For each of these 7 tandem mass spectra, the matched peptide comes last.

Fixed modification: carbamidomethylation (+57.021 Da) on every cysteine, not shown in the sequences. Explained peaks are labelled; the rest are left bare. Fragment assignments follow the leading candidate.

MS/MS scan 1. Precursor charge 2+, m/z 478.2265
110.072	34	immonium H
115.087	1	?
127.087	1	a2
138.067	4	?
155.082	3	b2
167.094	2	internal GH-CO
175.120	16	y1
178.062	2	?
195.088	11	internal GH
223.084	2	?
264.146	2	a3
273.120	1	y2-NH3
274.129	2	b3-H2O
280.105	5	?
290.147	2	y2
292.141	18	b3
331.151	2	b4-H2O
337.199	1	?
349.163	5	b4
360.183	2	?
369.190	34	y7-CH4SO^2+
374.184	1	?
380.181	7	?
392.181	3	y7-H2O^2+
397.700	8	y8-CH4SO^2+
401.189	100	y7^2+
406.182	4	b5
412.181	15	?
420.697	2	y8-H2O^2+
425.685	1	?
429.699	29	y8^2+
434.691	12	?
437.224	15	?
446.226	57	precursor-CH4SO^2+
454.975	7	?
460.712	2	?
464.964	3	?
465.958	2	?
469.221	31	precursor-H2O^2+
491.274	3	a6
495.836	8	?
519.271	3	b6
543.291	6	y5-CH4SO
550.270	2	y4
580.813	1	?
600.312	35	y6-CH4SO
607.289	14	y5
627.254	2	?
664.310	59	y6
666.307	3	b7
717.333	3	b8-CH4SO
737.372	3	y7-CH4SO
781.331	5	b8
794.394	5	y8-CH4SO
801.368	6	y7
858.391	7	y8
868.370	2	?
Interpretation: PGHGGIM(ox)DR (prob. 99%)
Mods: oxidation on M7
Calculated monoisotopic mass: 954.4341 Da
Mass error: +4.5 ppm
Explained intensity: 85%
Backbone bonds with an ion: 8 of 8

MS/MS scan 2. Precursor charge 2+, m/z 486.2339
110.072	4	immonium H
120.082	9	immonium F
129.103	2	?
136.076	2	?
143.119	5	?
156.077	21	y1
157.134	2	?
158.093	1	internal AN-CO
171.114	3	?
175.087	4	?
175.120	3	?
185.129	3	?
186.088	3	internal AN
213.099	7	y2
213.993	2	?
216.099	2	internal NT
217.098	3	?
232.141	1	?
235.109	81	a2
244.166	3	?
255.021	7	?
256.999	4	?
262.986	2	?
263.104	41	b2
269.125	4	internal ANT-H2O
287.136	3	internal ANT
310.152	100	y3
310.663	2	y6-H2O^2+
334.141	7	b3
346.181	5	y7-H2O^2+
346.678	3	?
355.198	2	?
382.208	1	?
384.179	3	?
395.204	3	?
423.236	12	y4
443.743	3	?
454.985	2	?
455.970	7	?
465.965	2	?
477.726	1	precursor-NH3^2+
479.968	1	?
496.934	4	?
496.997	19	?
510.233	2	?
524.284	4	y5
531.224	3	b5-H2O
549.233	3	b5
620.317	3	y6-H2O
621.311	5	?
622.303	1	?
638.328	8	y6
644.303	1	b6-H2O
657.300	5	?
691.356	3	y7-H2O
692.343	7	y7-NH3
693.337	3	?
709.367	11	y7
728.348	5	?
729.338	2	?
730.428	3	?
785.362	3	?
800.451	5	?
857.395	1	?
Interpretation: DFANTIPGH (prob. 99%)
Mods: none
Calculated monoisotopic mass: 970.4508 Da
Mass error: +2.5 ppm
Explained intensity: 72%
Backbone bonds with an ion: 7 of 8

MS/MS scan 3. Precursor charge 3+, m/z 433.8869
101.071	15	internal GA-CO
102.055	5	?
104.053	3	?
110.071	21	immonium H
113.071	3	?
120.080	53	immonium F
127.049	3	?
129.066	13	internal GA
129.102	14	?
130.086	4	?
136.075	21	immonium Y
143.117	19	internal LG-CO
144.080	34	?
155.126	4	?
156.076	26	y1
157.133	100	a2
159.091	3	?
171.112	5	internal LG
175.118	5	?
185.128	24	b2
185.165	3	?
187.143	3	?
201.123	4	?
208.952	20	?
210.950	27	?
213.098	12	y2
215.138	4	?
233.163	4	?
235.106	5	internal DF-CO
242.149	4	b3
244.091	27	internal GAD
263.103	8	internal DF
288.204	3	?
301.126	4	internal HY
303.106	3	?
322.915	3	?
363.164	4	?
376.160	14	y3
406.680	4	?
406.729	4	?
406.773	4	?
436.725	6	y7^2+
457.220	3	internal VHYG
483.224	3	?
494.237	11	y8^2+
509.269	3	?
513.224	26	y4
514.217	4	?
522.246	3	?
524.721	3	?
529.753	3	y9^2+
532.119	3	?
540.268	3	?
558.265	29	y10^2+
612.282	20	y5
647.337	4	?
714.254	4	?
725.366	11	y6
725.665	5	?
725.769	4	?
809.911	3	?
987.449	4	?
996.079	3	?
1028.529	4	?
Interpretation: ALGADFLVHYGH (prob. 99%)
Mods: none
Calculated monoisotopic mass: 1298.6408 Da
Mass error: -1.5 ppm
Explained intensity: 68%
Backbone bonds with an ion: 10 of 11
Species: Homo sapiens

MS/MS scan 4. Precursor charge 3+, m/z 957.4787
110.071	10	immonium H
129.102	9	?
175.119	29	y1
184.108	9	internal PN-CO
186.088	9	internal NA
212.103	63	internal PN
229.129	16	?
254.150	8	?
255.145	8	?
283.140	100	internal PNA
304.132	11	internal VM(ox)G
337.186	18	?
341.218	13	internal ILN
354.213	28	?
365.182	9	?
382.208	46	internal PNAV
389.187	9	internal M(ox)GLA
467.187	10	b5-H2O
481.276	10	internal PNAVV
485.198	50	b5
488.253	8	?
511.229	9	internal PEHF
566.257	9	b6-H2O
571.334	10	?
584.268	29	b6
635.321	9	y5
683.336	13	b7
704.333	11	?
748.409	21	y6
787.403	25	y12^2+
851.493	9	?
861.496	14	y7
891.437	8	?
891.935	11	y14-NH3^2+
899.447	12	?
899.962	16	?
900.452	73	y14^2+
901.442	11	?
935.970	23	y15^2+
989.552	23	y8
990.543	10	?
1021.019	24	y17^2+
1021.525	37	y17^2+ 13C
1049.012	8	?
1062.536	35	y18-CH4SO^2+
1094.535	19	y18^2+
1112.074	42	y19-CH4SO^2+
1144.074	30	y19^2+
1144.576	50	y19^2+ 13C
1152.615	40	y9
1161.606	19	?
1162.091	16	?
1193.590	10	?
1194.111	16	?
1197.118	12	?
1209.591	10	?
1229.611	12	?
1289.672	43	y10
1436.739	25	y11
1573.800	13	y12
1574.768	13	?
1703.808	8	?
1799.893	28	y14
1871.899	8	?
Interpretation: SDPNAVVM(ox)GLAPEHFHYQILNQAFR (prob. 90%)
Mods: oxidation on M8
Calculated monoisotopic mass: 2869.3970 Da
Mass error: +6.0 ppm
Explained intensity: 76%
Backbone bonds with an ion: 15 of 24
Species: Homo sapiens

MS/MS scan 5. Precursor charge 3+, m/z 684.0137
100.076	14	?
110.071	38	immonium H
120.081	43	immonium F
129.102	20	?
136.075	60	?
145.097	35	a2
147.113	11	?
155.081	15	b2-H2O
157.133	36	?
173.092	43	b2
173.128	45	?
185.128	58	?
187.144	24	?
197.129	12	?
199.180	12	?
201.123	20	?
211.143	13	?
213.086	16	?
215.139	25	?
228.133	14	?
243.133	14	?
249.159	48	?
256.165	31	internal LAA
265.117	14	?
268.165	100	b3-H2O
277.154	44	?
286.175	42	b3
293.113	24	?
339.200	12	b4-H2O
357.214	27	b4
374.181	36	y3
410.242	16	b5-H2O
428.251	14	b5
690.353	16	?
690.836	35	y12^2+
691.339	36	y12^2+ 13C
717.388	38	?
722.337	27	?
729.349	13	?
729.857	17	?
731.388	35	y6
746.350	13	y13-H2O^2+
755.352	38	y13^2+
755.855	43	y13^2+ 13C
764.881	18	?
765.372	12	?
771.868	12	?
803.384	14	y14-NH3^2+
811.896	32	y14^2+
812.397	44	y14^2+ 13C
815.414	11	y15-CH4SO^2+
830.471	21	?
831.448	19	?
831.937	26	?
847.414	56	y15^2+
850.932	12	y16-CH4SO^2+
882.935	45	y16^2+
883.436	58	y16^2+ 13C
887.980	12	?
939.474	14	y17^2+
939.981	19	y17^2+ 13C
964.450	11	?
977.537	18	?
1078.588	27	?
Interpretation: ATLAALETM(ox)DTGKPFLHAF (prob. 90%)
Mods: oxidation on M9
Calculated monoisotopic mass: 2049.0241 Da
Mass error: -2.4 ppm
Explained intensity: 54%
Backbone bonds with an ion: 8 of 18
Species: Homo sapiens

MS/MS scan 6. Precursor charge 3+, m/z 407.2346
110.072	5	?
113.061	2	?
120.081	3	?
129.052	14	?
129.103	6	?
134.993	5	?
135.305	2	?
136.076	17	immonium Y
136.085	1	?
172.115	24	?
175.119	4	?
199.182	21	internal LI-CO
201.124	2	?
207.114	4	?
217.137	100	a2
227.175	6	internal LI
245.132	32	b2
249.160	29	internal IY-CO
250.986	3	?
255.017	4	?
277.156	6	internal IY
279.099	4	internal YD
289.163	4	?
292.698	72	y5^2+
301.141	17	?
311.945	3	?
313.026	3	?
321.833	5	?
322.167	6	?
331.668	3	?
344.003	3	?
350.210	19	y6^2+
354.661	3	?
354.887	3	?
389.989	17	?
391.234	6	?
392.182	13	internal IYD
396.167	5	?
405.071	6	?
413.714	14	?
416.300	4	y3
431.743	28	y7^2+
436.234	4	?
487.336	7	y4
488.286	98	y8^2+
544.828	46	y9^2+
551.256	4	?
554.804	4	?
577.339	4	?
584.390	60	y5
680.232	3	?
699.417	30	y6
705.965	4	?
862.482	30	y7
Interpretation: MLIYDPAKRI (prob. 99%)
Mods: none
Calculated monoisotopic mass: 1218.6795 Da
Mass error: +2.1 ppm
Explained intensity: 76%
Backbone bonds with an ion: 7 of 9
Species: Homo sapiens

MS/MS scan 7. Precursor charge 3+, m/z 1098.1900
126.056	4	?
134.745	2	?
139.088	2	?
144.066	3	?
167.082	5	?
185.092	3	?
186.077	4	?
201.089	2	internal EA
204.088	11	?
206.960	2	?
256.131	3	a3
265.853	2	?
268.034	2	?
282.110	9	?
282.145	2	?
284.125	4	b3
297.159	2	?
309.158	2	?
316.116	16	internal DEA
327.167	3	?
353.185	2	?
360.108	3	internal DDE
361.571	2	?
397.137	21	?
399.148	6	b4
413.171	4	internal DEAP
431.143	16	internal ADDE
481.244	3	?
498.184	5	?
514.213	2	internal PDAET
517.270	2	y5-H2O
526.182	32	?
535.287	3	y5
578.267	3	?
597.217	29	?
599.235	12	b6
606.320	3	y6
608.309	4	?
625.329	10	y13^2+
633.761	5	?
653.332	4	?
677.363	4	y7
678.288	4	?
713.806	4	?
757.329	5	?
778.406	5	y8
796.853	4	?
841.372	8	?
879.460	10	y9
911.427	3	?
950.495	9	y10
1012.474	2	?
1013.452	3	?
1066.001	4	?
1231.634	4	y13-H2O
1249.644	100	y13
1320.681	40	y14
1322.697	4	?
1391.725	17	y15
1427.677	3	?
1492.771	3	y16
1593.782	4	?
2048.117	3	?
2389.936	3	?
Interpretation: PADDEAPDAETTAAATTATTAAPTTATTAASTTAR (prob. 90%)
Mods: none
Calculated monoisotopic mass: 3291.5226 Da
Mass error: +7.8 ppm
Explained intensity: 56%
Backbone bonds with an ion: 13 of 34
Species: Homo sapiens

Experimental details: The biological material was derived from Homo sapiens. The fragments were produced by HCD.